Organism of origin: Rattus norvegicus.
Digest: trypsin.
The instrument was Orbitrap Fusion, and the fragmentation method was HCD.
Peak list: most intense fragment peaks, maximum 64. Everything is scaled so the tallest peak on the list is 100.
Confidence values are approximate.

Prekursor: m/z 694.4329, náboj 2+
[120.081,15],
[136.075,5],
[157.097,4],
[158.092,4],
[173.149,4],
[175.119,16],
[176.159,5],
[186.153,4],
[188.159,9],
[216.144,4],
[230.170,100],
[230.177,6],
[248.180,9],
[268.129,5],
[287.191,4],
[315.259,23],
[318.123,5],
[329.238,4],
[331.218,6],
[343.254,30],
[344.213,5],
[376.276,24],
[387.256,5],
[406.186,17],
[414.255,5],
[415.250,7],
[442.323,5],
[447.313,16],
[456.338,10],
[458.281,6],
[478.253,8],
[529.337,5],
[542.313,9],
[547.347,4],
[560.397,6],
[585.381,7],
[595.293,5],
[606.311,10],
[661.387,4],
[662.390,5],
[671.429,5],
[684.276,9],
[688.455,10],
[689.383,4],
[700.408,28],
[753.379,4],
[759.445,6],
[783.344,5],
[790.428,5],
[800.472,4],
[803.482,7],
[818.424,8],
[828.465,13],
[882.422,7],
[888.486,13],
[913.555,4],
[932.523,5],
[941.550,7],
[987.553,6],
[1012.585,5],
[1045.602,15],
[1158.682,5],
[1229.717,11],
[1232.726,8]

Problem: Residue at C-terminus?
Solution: Lysine, K.

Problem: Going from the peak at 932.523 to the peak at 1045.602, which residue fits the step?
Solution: The gap is 113.079, which matches leucine or isoleucine (L/I), residue mass 113.084.

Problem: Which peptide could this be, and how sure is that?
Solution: (+229.16)-ILEDQLAK(+229.16)
How sure: 0.99

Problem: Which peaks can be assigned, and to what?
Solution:
- intact tag, 230.170
- a1, 315.259
- b1, 343.254
- y1, 376.276
- y2, 447.313
- b2, 456.338
- y3, 560.397
- b3, 585.381
- y4-NH3, 671.429
- y4, 688.455
- b4, 700.408
- a5, 800.472
- y5, 803.482
- b5, 828.465
- a6, 913.555
- y6, 932.523
- b6, 941.550
- b7, 1012.585
- y7, 1045.602

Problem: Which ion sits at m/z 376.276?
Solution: Ion: y1. m/z: 376.276. Corresponds to the last residue (K), charge 1+.

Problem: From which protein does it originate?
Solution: Coiled-coil domain-containing protein 39 (Ccdc39, D3Z8K2), residues 26 to 33; the same sequence is also encoded elsewhere (other genes: 1).

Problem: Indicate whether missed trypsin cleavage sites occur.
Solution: No missed sites.